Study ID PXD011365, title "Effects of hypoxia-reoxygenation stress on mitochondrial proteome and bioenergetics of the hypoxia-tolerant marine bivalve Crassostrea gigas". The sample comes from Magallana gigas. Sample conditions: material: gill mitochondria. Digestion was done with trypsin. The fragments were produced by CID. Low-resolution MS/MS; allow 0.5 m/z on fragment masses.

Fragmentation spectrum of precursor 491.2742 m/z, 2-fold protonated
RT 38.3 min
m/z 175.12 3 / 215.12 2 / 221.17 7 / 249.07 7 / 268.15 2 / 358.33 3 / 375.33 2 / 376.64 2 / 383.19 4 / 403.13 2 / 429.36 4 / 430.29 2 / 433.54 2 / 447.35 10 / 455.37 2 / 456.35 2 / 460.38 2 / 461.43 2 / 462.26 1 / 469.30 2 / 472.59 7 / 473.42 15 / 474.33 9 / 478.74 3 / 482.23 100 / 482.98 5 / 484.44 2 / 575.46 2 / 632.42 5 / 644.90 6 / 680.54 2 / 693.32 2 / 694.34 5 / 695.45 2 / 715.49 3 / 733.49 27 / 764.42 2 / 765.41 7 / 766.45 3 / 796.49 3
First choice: TFTGTVSLR (99%)
Modifications: none
Molecular formula: C43H72N12O14
Calculated monoisotopic mass: 980.5291 Da
Precursor error: +4.8 ppm
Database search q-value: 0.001
Interpreted peaks:
175.12 y1
221.17 a2
249.07 b2
375.33 y3
456.35 y4-18
474.33 y4
482.23 precursor-18^2
632.42 y6
694.34 b7
695.45 b7 13C
715.49 y7-18
733.49 y7